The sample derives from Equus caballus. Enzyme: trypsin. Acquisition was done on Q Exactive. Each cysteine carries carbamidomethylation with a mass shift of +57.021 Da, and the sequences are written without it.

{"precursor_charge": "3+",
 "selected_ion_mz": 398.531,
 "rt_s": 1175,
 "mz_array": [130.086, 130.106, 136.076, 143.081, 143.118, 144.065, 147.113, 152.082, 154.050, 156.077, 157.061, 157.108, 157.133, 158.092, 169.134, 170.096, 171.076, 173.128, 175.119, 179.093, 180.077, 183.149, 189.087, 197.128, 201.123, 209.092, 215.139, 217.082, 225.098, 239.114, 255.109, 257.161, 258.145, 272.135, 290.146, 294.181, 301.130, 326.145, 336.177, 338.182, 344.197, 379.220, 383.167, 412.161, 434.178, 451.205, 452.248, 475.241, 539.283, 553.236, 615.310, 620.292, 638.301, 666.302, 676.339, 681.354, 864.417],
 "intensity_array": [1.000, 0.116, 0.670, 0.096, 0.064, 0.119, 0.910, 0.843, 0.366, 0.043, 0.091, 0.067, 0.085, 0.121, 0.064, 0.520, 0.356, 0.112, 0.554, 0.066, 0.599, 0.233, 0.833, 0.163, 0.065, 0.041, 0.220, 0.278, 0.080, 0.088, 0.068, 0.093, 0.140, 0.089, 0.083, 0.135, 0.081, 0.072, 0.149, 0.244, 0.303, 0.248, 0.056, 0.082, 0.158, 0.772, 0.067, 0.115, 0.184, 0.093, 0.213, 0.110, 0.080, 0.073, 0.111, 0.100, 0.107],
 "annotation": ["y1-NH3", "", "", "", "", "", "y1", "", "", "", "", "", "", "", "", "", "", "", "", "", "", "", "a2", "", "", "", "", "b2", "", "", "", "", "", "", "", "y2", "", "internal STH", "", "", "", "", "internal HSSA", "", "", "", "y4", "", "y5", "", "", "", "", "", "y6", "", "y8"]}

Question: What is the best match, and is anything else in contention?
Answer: SEISTHSSAFK - 99%

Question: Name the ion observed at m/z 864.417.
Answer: m/z 864.417 corresponds to y8, i.e. the last 8 residues (STHSSAFK), charge 1+.